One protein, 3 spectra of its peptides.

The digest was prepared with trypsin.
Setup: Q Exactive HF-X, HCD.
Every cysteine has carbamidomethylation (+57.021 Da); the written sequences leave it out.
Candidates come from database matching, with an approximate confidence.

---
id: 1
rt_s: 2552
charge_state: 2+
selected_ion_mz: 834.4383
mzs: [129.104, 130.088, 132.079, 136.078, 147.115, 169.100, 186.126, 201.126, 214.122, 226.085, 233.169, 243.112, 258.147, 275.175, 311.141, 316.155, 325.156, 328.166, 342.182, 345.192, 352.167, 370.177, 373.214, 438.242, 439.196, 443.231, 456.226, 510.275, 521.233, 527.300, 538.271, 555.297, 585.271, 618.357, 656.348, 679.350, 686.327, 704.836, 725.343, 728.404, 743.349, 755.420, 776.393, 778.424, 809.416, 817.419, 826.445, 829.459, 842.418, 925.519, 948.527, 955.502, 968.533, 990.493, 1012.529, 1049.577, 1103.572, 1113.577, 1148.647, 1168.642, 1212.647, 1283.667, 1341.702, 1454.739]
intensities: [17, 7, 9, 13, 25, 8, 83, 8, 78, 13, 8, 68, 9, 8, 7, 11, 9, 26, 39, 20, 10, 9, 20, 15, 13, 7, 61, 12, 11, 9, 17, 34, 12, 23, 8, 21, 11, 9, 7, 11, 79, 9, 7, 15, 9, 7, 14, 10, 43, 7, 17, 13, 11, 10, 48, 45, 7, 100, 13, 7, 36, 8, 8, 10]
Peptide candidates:
  NVNQVTGLVGTM[Oxidation]YQK (very strong, 99%)
Annotated peaks:
y1	147.115
y2	275.175
y3	438.242
y5	686.327
y6	743.349
y7	842.418
y8	955.502
y9	1012.529
y10	1113.577
y11	1212.647
y13	1454.739
b2	214.122
b3	328.166
b4	456.226
b5	555.297
b6	656.348
b9	925.519
y1-H2O	129.104
y1-NH3	130.088
y2-NH3	258.147
y6-CH4SO	679.350
y6-H2O	725.343
y7-CH4SO	778.424
y9-CH4SO	948.527
y10-CH4SO	1049.577
y11-CH4SO	1148.647
b3-NH3	311.141
b4-NH3	439.196
b5-NH3	538.271
a2	186.126
a5	527.300
int. VT	201.126
int. NQ	243.112
int. VNQ	342.182
int. NQVT	443.231
immonium Y	136.078

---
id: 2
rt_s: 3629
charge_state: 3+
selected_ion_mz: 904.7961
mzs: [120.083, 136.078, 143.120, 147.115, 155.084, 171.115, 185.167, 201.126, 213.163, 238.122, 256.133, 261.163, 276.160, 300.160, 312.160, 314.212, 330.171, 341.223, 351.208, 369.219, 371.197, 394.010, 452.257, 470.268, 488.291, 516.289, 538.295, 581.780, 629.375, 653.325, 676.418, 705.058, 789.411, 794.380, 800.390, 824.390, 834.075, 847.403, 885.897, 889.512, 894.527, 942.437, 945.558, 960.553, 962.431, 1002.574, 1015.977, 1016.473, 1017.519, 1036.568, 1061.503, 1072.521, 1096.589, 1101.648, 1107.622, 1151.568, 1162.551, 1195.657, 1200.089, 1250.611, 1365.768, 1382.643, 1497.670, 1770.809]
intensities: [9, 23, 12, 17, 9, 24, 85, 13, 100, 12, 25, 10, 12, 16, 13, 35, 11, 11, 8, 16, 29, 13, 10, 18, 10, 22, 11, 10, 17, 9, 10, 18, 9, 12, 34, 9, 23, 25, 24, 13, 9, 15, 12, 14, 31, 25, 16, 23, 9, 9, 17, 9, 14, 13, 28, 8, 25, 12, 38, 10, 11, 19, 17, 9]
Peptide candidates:
  LVTPGTLFICIDGYTVDGHDYVEK (very strong, 99%)
Annotated peaks:
y1	147.115
y2	276.160
y4	538.295
y5	653.325
y7	847.403
y8	962.431
y9	1061.503
y10	1162.551
y10^2+	581.780
y12	1382.643
y13	1497.670
y15^2+	885.897
y16^2+	942.437
y17^2+	1015.977
y18^2+	1072.521
y21^2+	1200.089
y21^3+	800.390
y22^2+	1250.611
y22^3+	834.075
b2	213.163
b3	314.212
a2	185.167
int. PG	155.084
int. VT	201.126
int. TPG-H2O	238.122
int. TPG	256.133
int. LF	261.163
int. PGTL	369.219
int. PGTLF	516.289
int. PGTLFI	629.375
immonium F	120.083
immonium Y	136.078
y17^2+ 13C	1016.473

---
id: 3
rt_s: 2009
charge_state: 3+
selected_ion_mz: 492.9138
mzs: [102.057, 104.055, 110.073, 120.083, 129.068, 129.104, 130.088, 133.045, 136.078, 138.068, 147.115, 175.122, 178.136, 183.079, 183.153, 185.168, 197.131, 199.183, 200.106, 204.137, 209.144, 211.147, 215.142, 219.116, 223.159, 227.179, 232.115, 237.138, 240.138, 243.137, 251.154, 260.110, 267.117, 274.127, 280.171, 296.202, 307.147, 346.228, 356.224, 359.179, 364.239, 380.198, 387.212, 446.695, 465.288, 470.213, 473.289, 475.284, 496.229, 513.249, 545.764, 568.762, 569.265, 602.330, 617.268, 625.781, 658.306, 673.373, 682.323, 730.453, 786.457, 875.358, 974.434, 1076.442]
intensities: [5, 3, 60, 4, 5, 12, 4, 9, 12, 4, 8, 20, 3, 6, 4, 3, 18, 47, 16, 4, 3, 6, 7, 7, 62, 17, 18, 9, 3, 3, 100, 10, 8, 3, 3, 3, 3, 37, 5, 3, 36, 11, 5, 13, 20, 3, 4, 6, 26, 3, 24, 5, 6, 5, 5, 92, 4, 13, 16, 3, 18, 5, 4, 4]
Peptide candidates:
  IICVVGCGGDRDR (very strong, 99%)
Annotated peaks:
y1	175.122
y8^2+	446.695
y9^2+	496.229
y10^2+	545.764
y11^2+	625.781
y12^2+	682.323
b2	227.179
b3	387.212
y6-NH3	658.306
y8-NH3	875.358
y9-NH3	974.434
y11-NH3^2+	617.268
a2	199.183
int. CVV	359.179
immonium C(cam)	133.045

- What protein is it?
  UDP-N-acetylmuramoyl-L-alanyl-D-glutamate--2,6-diaminopimelate ligase (murE, A0A1D2LWG4, Brochothrix thermosphacta).

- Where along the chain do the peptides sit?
  LVTPGTLFICIDGYTVDGHDYVEK (31-54), NVNQVTGLVGTMYQK (125-139), IICVVGCGGDRDR (373-385).

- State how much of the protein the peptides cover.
  The coverage comes to 52 of 488 residues, or 11%.